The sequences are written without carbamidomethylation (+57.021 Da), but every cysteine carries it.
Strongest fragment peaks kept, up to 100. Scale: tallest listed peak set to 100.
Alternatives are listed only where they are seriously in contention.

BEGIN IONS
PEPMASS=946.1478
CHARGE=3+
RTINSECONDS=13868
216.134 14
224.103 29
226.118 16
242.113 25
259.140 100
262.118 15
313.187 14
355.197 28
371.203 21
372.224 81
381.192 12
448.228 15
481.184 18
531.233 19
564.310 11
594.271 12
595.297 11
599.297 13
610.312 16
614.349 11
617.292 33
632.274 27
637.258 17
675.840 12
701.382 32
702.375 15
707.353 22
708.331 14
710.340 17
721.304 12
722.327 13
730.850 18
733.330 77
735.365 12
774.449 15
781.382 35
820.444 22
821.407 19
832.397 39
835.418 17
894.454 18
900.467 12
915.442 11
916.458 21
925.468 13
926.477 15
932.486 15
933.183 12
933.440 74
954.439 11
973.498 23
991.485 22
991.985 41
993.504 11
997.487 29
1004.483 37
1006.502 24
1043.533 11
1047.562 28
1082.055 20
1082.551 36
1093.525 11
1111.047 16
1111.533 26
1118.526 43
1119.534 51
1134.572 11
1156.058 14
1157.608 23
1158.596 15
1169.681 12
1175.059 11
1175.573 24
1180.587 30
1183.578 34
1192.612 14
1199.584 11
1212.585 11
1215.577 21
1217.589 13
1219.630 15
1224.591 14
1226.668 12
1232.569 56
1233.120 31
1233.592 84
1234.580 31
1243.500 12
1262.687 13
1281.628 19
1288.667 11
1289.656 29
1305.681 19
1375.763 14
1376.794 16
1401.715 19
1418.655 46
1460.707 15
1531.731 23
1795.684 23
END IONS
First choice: [+43.0058]-SKIVGAPMHDLLLWNNATVTTCHSK (65%); or SK[+43.0058]IVGAPMHDLLLWNNATVTTCHSK (35%)
Localization is not certain.
Protein: C-1-tetrahydrofolate synthase, cytoplasmic (MTHFD1, P11586) | Precursor neutral mass: 2835.422 Da
Ion assignments under the best match:
216.134 → y2-H2O
226.118 → int(GAP)
242.113 → b2-NH3
259.140 → b2
355.197 → b3-NH3
371.203 → y3
372.224 → b3
481.184 → int(PMHD)
531.233 → y4
594.271 → int(PMHDL)
632.274 → y5
701.382 → b13-NH3^2
707.353 → int(PMHDLL)
733.330 → y6
832.397 → y7
915.442 → y8-H2O
933.440 → y8
1004.483 → y9
1118.526 → y10
1119.534 → y19^2
1175.059 → y21-NH3^2
1175.573 → b11-NH3
1183.578 → y21^2
1192.612 → b11
1232.569 → y11
1233.120 → y22^2
1288.667 → b12-NH3
1289.656 → y23^2
1305.681 → b12
1418.655 → y12
1531.731 → y13

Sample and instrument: The sample was sourced from Homo sapiens. Sample conditions: strain: LoVo. Digestion protease: trypsin. Fragmentation | HCD.